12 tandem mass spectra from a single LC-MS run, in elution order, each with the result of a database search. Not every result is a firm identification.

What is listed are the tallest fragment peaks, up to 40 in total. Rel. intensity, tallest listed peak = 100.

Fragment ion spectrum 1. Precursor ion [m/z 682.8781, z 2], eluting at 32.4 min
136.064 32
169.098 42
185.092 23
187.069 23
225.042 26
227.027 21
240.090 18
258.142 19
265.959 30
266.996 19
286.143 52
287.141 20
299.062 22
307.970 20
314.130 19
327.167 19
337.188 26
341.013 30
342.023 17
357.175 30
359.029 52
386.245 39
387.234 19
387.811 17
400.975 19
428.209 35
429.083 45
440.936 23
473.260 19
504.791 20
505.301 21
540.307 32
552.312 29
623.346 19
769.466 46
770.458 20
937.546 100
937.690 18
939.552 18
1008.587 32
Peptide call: ADVAAPAPAKSPAAK
Probability correct: 0.90
Explained intensity: 44%; Precursor neutral mass: 1363.742 Da; Order taken from the database: A1-D2, P6-A7, P8-S11, P12-K15
Assigned peaks: 187.069 is b2+, 258.142 is a3+, 286.143 is b3+, 327.167 is SPAA internal, 337.188 is APAP internal, 357.175 is b4+, 386.245 is y4+, 428.209 is b5+, 504.791 is y11++, 540.307 is y12++, 552.312 is PAPAKS internal, 769.466 is y8+, 937.546 is y10+, 1008.587 is y11+

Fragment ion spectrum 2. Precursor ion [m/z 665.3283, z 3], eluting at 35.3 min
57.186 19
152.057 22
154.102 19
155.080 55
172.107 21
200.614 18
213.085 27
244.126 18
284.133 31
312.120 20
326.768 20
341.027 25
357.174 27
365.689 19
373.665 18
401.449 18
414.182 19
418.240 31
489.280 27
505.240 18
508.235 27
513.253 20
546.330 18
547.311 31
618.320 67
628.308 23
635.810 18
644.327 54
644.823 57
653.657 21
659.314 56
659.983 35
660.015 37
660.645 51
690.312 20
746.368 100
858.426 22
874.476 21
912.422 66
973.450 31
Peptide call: QAYKTDPANMKQEAATAR
Probability correct: 0.90
Explained intensity: 35%; Precursor neutral mass: 1992.963 Da; Order taken from the database: Q1-D6, P7-M10, A15-R18
Assigned peaks: 172.107 is a2+, 414.182 is PANM internal, 418.240 is y4+, 489.280 is y5+, 618.320 is y6+, 635.810 is y12-NH3++, 644.327 is y12++, 644.823 is y12++ 13C, 690.312 is b6-NH3+, 746.368 is y7+, 874.476 is y8+

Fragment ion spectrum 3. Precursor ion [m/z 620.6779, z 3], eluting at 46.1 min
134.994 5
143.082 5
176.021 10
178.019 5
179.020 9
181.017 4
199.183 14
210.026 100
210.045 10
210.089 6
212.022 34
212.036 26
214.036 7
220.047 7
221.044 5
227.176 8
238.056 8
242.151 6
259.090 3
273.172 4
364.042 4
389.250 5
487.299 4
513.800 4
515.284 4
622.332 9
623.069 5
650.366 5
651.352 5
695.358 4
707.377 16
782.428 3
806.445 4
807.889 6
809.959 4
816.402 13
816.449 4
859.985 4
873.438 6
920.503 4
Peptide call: AAVAGKDLTLNVGYSKPR
Probability correct: 0.90
Explained intensity: 12%; Precursor neutral mass: 1859.012 Da; Order taken from the database: A4-L10, S15-R18
Assigned peaks: 143.082 is b2+, 242.151 is b3+, 487.299 is y4+, 650.366 is y5+, 707.377 is y6+, 806.445 is y7+, 809.959 is y15++, 920.503 is y8+

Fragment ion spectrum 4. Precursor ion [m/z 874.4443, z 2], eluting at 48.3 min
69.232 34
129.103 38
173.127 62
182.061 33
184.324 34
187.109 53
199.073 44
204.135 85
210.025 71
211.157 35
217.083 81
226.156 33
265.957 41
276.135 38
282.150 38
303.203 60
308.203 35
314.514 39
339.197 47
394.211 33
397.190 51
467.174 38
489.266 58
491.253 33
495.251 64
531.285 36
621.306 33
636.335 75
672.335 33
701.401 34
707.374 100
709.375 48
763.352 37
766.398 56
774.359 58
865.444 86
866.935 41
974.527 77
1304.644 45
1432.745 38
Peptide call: ESVKSENPGIAFGEVGK
Probability correct: 0.99
Explained intensity: 54%; Precursor neutral mass: 1746.874 Da; Order taken from the database: E1-S2, E6-N7, P8-I10, G13-E14, G16-K17
Assigned peaks: 129.103 is y1-H2O+, 187.109 is y2-NH3+, 199.073 is b2-H2O+, 204.135 is y2+, 217.083 is b2+, 276.135 is AFG internal, 303.203 is y3+, 489.266 is y5+, 531.285 is b5+, 621.306 is b12-H2O++, 636.335 is y6+, 707.374 is y7+, 766.398 is y15++, 774.359 is b7+, 865.444 is parent-H2O++, 974.527 is y10+, 1304.644 is y13+, 1432.745 is y14+

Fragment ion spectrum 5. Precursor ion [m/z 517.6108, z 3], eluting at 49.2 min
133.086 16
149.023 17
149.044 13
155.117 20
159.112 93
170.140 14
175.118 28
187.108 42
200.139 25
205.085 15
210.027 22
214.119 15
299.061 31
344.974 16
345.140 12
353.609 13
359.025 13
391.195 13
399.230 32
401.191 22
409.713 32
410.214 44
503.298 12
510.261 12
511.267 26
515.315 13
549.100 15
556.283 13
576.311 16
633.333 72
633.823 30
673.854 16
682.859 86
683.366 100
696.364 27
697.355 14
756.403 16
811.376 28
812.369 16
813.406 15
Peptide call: SVVNGREISVTFSR
Probability correct: 0.90
Explained intensity: 46%; Precursor neutral mass: 1549.811 Da; Order taken from the database: S1-V2, G5-I8, S9-V10, T11-S13
Assigned peaks: 159.112 is a2+, 175.118 is y1+, 187.108 is b2+, 510.261 is y4+, 576.311 is y10++, 633.333 is y11++, 673.854 is y12-H2O++, 682.859 is y12++, 683.366 is y12++ 13C, 696.364 is y6+

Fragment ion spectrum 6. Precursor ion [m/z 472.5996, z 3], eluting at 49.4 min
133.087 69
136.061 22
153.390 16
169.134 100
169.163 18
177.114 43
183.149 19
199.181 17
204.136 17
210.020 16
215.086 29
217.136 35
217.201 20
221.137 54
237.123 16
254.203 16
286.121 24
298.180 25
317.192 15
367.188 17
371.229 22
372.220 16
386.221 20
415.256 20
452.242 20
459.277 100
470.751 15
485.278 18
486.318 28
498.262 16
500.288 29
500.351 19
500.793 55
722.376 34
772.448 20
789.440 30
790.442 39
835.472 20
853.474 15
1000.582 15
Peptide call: LMTAPLSAELKNK
Probability correct: 0.60
Alternative assignments: anything else (confidence 0.40)
Precursor neutral mass: 1414.777 Da
Assigned peaks: 217.136 is a2+, 372.220 is y3-NH3+, 386.221 is y7-H2O++, 500.288 is y9++, 789.440 is y7+

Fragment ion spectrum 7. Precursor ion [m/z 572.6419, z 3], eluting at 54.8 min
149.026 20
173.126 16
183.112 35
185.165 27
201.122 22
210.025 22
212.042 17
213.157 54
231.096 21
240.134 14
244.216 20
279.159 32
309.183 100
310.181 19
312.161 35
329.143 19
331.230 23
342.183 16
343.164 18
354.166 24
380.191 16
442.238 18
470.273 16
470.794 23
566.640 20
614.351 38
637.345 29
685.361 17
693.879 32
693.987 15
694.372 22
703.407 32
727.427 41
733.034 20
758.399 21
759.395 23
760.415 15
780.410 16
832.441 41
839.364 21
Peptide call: VTELEAQLEGLKTER
Probability correct: 0.90
Explained intensity: 25%; Precursor neutral mass: 1714.904 Da; Order taken from the database: V1-T2, L4-L8, G10-R15
Assigned peaks: 173.126 is a2+, 183.112 is b2-H2O+, 201.122 is b2+, 329.143 is EAQ internal, 566.640 is parent-H2O+++, 685.361 is y12-NH3++, 693.879 is y12++, 703.407 is y6+, 758.399 is y13++, 832.441 is y7+

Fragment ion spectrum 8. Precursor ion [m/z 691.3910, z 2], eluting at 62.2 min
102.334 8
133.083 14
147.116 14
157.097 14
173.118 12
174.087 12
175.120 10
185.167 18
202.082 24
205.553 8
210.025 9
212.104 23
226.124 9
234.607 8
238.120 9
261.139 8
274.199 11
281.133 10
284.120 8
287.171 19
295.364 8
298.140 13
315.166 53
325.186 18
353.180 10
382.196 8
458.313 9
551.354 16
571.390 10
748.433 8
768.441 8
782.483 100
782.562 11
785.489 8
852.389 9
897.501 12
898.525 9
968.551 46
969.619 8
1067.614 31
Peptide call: NSLVADPNLLLGR
Probability correct: 0.99
Explained intensity: 62%; Precursor neutral mass: 1380.767 Da; Order taken from the database: N1-S2, P7-N8, L10-G12
Assigned peaks: 174.087 is a2+, 175.120 is y1+, 202.082 is b2+, 212.104 is PN internal, 287.171 is a3+, 298.140 is b3-NH3+, 315.166 is b3+, 325.186 is PNL internal, 458.313 is y4+, 551.354 is PNLLL internal, 571.390 is y5+, 782.483 is y7+, 897.501 is y8+, 968.551 is y9+, 1067.614 is y10+

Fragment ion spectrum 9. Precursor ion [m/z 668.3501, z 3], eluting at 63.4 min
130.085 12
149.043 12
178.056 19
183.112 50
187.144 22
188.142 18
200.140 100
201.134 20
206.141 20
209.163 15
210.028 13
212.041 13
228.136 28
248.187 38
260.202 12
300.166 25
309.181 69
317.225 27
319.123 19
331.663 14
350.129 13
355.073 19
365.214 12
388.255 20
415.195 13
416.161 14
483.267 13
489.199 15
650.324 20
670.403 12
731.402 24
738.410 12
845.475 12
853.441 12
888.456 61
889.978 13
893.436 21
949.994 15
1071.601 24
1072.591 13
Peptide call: NLADDQFKGAVLDEVAGLK
Probability correct: 0.60
Alternative assignments: anything else (confidence 0.40)
Precursor neutral mass: 2002.028 Da
Assigned peaks: 130.085 is y1-NH3+, 200.140 is a2+, 228.136 is b2+, 388.255 is y4+, 731.402 is y7+, 888.456 is y17++, 1071.601 is y11+

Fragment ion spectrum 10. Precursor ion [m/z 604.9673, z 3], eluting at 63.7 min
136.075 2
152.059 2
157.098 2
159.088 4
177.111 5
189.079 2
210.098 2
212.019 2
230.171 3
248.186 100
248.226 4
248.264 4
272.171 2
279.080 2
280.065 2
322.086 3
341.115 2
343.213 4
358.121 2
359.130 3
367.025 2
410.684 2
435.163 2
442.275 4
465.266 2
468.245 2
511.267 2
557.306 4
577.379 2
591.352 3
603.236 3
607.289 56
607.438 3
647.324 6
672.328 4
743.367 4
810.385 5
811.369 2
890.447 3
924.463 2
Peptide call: KADNAFYIFADDVAPR
Probability correct: 0.99
Explained intensity: 15%; Precursor neutral mass: 1811.880 Da; Order taken from the database: K1-F6, P15-R16
Assigned peaks: 136.075 is imm. Y, 272.171 is y2+, 343.213 is y3+, 442.275 is y4+, 557.306 is y5+, 647.324 is b6+, 672.328 is y6+, 743.367 is y7+, 810.385 is b7+, 811.369 is b15-NH3++, 890.447 is y8+

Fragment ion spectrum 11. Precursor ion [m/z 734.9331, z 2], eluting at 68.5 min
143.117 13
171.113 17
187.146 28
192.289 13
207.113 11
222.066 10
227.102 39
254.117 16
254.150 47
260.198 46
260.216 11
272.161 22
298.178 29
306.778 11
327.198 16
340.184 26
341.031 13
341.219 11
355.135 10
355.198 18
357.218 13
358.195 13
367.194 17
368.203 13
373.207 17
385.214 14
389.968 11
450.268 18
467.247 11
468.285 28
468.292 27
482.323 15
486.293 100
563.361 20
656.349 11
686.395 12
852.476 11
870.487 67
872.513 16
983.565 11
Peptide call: GITLTLPSSLPELK
Probability correct: 0.95
Explained intensity: 55%; Precursor neutral mass: 1467.852 Da; Order taken from the database: G1-I2, L4-T5, L6-S8, P11-E12, L13-K14
Assigned peaks: 143.117 is a2+, 171.113 is b2+, 227.102 is PE internal, 254.150 is b3-H2O+, 260.198 is y2+, 272.161 is b3+, 298.178 is LPS internal, 340.184 is LPE internal, 468.285 is b5-H2O+, 486.293 is b5+, 686.395 is y6+, 852.476 is b9-H2O+, 870.487 is b9+, 983.565 is b10+

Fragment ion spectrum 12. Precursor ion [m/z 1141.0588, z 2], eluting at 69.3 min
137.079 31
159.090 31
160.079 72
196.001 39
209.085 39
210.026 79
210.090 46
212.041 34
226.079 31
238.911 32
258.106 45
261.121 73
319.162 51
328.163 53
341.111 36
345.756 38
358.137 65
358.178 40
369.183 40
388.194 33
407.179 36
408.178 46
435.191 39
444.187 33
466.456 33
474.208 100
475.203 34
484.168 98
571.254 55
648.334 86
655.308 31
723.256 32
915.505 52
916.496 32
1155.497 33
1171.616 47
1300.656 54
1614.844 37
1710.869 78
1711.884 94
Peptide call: AAANQDPAELEAANPVASWLSR
Probability correct: 0.90
Explained intensity: 31%; Precursor neutral mass: 2280.103 Da; Order taken from the database: A1-N4, Q5-D6, P7-L10, A12-N14, P15-A17, S18-R22
Assigned peaks: 159.090 is imm. W, 328.163 is b4+, 358.137 is NQD internal, 571.254 is b6+, 648.334 is y5+, 915.505 is y8+, 1171.616 is y11+, 1300.656 is y12+, 1710.869 is y16+, 1711.884 is y16+ 13C

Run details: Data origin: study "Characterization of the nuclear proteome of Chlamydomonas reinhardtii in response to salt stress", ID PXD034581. Source organism: Chlamydomonas reinhardtii. Nuclei isolated and nuclear proteins extracted (CelLytic PN kit); DTT reduction, iodoacetamide alkylation, trypsin digestion, C18 STAGE-tip desalting; nanoLC (Acquity, BEH130 C18, 85 min gradient) with CaptiveSpray on a Q-TOF maXis 3G, LC-MS/MS. Conditions of this sample: strain: CC-503 cw92 mt+; material: cells; extract: nuclear proteins; medium: TAP medium; time: 24 h. Proteins were subjected to digestion with trypsin. Tandem mass spectra were obtained on maXis.